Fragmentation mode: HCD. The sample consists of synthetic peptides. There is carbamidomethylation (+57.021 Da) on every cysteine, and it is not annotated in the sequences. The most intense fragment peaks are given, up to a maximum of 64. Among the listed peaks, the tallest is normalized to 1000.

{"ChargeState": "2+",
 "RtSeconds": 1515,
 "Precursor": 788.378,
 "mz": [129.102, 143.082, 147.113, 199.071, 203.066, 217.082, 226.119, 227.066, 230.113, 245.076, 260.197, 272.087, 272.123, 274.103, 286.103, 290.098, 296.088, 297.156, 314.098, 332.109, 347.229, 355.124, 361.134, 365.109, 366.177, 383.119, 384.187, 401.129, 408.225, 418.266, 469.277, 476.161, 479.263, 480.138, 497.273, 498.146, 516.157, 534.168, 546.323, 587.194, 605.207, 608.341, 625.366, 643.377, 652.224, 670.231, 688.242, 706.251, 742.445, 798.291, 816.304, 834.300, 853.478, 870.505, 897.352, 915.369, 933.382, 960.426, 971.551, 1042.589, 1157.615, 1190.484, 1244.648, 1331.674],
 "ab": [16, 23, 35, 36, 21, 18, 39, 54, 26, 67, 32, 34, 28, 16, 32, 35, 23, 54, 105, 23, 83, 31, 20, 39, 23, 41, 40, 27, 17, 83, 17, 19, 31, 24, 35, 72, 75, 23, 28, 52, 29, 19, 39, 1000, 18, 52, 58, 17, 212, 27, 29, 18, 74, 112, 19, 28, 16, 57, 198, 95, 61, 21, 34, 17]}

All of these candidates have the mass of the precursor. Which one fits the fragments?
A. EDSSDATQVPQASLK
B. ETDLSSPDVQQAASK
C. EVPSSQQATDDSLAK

Result: A, EDSSDATQVPQASLK. Matching b and y ions: 19 for A, 1 for B and 2 for C.

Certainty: 99%
Explained peaks: 129.102 y1-H2O; 147.113 y1; 203.066 internal DS; 217.082 a2; 226.119 internal PQ; 227.066 b2-H2O; 230.113 internal TQ; 245.076 b2; 260.197 y2; 272.087 internal DSS-H2O; 274.103 internal SDA; 290.098 internal DSS; 297.156 internal PQA; 314.098 b3-H2O; 332.109 b3; 347.229 y3; 361.134 internal SSDA; 384.187 internal PQAS; 401.129 b4-H2O; 418.266 y4; 497.273 internal PQASL; 516.157 b5-H2O; 534.168 b5; 546.323 y5; 587.194 b6-H2O; 605.207 b6; 625.366 y6-H2O; 643.377 y6; 688.242 b7-H2O; 706.251 b7; 742.445 y7; 816.304 b8-H2O; 853.478 y8-NH3; 870.505 y8; 915.369 b9-H2O; 933.382 b9; 971.551 y9; 1042.589 y10; 1157.615 y11; 1244.648 y12; 1331.674 y13